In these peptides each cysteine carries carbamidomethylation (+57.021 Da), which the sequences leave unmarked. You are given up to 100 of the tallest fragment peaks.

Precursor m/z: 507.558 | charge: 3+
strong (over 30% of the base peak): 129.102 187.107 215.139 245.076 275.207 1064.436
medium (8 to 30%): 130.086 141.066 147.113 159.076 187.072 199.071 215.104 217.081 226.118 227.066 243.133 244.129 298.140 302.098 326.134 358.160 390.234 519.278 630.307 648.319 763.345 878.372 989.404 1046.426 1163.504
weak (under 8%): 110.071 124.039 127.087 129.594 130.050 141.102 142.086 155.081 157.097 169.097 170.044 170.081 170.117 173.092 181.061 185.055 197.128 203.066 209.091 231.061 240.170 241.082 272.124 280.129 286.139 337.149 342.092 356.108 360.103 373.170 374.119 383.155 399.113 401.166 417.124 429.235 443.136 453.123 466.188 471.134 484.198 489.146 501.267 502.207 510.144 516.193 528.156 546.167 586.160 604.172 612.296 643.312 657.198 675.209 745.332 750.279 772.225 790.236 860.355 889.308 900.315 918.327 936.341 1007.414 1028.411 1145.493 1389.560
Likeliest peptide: IEDVGEDDEEDKK
Conf.: firm
Modifications: none
Chemical formula: C61H97N15O30
Calculated monoisotopic mass: 1519.6526 Da
Matched intensity: 81%
Bond coverage: 11 of 12
Precursor neutral mass: 1519.652 Da
Order not fixed by the main ion series: I1-E2
What each peak is:
y3-NH3++: 187.107
y9: 1064.436
a2: 215.139
y1-H2O: 129.102
internal-ED: 245.076
y2: 275.207
y7: 878.372
internal-GE: 187.072
internal-ED-H2O: 227.066
b2: 243.133
y6: 763.345
y1: 147.113
internal-DV: 215.104
y5: 648.319
b3: 358.160
internal-GE-CO: 159.076
y3: 390.234
y5-H2O: 630.307
y1-NH3: 130.086
internal-DK: 244.129
internal-ED-CO: 217.081
y9-H2O: 1046.426
y4: 519.278
y8-H2O: 989.404
internal-GED: 302.098
y10: 1163.504
y8: 1007.414
internal-DVG: 272.124
internal-EDD: 360.103
internal-EDDE: 489.146
internal-DD: 231.061
internal-VG: 157.097
y7-H2O: 860.355
y4-H2O: 501.267
internal-DEE: 374.119
y6-H2O++: 373.170
internal-GEDD: 417.124
internal-EDVG: 401.166
internal-DEE-H2O: 356.108
internal-EDD-H2O: 342.092
internal-VGE: 286.139
y6-H2O: 745.332
y2-NH3++: 129.594
internal-DD-CO: 203.066
y12-H2O: 1389.560
y10-H2O: 1145.493

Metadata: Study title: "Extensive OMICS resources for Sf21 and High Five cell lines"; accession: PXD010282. The study's record names Spodoptera frugiperda and Trichoplusia ni. Experimental condition: strain: Sf21; material: cells; extract: tryptic peptides, high pH reversed-phase prefractionated; method: MaxQuant Andromeda peak list, HCD FTMS. The proteins were cleaved with trypsin. Processing: isotope clusters collapsed and converted to charge 1; other peaks left as measured.